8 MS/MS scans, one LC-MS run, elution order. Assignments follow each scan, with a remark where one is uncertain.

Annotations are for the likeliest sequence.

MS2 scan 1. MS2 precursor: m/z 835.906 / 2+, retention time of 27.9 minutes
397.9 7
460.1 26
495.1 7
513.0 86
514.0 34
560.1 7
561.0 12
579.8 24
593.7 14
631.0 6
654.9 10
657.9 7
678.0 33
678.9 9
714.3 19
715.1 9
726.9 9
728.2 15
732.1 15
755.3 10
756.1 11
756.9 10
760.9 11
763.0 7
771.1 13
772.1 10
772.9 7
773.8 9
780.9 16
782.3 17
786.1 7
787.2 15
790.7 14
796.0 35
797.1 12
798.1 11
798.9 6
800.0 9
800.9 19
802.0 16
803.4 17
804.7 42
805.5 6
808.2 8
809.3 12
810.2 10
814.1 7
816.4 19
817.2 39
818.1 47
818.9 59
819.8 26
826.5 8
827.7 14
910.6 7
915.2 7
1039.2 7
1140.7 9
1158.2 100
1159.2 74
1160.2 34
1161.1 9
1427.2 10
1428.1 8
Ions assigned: 1158.2 [y10], 579.8 [y10 2+], 397.9 [b4], 513.0 [b5], 714.3 [b13 2+], 763.0 [b14 2+], 495.1 [b5-H2O], 786.1 [b8-H2O], 787.2 [b8-NH3], 915.2 [b9-H2O], 514.0 [b5 isotope], 1159.2 [y10 isotope]
Ranked matches:
* TPQADPPPEDEHIPK	good, 90%

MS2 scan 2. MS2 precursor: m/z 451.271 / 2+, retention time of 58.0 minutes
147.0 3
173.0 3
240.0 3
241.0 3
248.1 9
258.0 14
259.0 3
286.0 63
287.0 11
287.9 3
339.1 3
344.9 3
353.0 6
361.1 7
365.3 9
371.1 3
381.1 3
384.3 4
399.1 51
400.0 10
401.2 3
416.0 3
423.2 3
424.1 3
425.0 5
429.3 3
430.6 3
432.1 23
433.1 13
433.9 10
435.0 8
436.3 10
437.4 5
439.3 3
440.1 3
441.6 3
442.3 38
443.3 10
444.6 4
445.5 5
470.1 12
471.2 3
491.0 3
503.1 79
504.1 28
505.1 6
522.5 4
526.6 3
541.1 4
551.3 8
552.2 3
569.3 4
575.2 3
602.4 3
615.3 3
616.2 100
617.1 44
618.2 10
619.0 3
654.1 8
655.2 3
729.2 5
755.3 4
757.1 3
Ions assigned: 147.0 [y1], 248.1 [y2], 361.1 [y3], 432.1 [y4], 503.1 [y5], 616.2 [y6], 365.3 [y7 2+], 173.0 [b2], 286.0 [b3], 399.1 [b4], 470.1 [b5], 541.1 [b6], 755.3 [b8], 381.1 [b4-H2O], 258.0 [a3], 371.1 [a4], 442.3 [parent-H2O 2+], 400.0 [b4 isotope], 471.2 [b5 isotope], 504.1 [y5 isotope], 617.1 [y6 isotope]
Ranked matches:
* DGLLAALTK	firm, 99%

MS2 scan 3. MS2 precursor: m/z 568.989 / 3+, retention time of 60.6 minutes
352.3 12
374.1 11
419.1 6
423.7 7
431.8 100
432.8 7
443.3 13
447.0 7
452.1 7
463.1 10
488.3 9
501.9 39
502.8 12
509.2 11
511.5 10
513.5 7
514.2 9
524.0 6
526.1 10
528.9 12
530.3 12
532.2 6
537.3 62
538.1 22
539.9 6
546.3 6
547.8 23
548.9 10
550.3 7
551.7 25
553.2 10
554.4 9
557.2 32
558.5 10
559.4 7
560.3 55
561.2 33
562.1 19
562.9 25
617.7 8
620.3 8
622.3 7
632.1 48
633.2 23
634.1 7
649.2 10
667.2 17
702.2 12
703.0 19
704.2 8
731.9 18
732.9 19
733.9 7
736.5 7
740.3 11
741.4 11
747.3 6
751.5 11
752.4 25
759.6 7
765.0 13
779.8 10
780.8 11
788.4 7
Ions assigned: 632.1 [y6], 703.0 [y7], 509.2 [y11 2+], 447.0 [b4], 560.3 [b5], 423.7 [b8 2+], 452.1 [b9 2+], 501.9 [b10 2+], 537.3 [b11 2+], 622.3 [b13 2+], 779.8 [b16 2+], 562.9 [parent-H2O 3+], 633.2 [y6 isotope], 704.2 [y7 isotope]
Ranked matches:
* LAYVLQGTGVAGIEVSK	good, 90%

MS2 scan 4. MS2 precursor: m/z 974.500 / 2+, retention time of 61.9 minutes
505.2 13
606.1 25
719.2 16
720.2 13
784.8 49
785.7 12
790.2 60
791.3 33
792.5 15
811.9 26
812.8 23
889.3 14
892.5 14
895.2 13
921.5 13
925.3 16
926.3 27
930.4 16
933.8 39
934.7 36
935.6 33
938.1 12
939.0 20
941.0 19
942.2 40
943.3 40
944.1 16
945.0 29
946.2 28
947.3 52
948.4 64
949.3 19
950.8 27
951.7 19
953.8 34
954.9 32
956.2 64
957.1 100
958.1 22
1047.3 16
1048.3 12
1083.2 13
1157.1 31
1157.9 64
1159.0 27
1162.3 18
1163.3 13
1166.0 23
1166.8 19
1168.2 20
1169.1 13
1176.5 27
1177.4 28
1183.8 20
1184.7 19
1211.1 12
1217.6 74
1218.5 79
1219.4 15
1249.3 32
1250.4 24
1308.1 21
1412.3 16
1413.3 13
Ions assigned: 505.2 [y5], 606.1 [y6], 719.2 [y7], 790.2 [y8], 889.3 [y9], 1047.3 [y11], 1162.3 [y12], 1249.3 [y13], 1412.3 [y14], 791.3 [y8 isotope], 1048.3 [y11 isotope], 1163.3 [y12 isotope], 1250.4 [y13 isotope], 1413.3 [y14 isotope]
Ranked matches:
* FSISTYSDTGVALTSTAVK	good, 90%

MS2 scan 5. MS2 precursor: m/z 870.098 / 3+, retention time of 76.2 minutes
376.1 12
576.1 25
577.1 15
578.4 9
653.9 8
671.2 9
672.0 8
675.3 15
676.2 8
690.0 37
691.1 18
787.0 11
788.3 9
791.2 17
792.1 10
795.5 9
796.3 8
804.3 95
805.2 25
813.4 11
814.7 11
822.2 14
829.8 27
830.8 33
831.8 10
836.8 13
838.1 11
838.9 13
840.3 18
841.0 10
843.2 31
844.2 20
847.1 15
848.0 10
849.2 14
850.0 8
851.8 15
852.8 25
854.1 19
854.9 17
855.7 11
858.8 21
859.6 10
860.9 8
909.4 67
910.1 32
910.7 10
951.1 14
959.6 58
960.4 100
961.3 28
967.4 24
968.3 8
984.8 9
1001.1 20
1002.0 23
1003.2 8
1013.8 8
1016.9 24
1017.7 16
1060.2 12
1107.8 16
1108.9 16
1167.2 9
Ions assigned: 376.1 [y3], 576.1 [y5], 675.3 [y6], 788.3 [y7], 804.3 [y14 2+], 860.9 [y15 2+], 909.4 [y16 2+], 960.4 [y17 2+], 690.0 [b6], 791.2 [b7], 910.7 [b16 2+], 967.4 [b17 2+], 1016.9 [b18 2+ or y18 2+], 1167.2 [y20 2+ or b21 2+], 676.2 [y6 isotope], 691.1 [b6 isotope], 792.1 [b7 isotope]
Ranked matches:
* STSDWITPIPDDYNSQLVSLTQK	firm, 99%

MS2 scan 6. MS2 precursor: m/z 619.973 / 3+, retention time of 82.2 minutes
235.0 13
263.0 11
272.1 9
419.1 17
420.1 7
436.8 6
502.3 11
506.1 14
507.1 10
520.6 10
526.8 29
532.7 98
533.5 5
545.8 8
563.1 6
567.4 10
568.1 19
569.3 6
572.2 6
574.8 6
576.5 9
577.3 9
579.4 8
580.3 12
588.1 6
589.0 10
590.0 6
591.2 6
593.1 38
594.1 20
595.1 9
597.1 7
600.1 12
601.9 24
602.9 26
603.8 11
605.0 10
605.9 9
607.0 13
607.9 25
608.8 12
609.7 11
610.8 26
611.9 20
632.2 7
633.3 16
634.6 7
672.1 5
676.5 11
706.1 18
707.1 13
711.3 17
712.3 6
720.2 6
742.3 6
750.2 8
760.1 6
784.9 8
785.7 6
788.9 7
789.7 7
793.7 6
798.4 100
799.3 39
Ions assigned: 272.1 [y2], 419.1 [y3], 506.1 [y4], 593.1 [y5], 706.1 [y6], 798.4 [y15 2+], 263.0 [b2], 520.6 [b10 2+], 576.5 [b11 2+], 720.2 [b14 2+], 793.7 [b15 2+], 760.1 [b7-H2O], 235.0 [a2], 633.3 [b12 2+ or y12 2+], 676.5 [y13 2+ or b13 2+]
Ranked matches:
* DFPFSSPSSSLLSSFPR	firm, 99%

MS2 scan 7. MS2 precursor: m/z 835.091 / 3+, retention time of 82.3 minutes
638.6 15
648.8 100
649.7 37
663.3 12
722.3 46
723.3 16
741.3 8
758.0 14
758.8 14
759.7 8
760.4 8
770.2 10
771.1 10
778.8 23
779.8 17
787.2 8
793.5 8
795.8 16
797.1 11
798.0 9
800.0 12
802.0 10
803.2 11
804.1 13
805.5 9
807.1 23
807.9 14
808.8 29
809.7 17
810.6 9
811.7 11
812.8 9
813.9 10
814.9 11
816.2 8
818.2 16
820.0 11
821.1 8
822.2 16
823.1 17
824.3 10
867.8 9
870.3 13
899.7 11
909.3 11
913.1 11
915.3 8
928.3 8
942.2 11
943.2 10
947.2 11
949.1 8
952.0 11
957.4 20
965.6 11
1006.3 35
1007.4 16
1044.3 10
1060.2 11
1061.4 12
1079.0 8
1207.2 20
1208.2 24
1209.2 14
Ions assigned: 648.8 [y12 2+], 722.3 [y13 2+], 1079.0 [b19 2+]
Ranked matches:
* LSDIEEFILM[+15.9949]PNVANLQNVGDR	tentative, 60%

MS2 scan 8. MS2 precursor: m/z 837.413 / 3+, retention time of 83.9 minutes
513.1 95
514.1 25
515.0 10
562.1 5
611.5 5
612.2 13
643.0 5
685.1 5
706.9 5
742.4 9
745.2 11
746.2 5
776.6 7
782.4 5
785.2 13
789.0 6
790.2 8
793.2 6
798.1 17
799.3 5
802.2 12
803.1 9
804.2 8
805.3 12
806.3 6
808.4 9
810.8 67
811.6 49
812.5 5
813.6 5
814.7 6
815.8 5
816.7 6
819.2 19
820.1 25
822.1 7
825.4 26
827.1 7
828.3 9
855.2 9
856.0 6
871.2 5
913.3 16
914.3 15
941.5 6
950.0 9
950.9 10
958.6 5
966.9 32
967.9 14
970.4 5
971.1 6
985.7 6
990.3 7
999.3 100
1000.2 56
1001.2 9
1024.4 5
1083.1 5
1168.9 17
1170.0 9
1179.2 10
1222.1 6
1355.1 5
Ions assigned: 513.1 [y4], 612.2 [y5], 706.9 [b12 2+], 742.4 [b13 2+], 828.3 [b15 2+], 950.0 [b17 2+], 999.3 [b18 2+], 1168.9 [b21 2+], 514.1 [y4 isotope]
Ranked matches:
* EEIGEENFFLFGATADQVPQLR	good, 90%

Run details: Untargeted LC-MS runs of samples labelled Opuntia (prickly pear cactus), in two groups coded E and EndoR that were acquired on different occasions. Cleavage enzyme: trypsin. Fragmentation method: CID. MS2 resolution: low (0.5 m/z tolerance).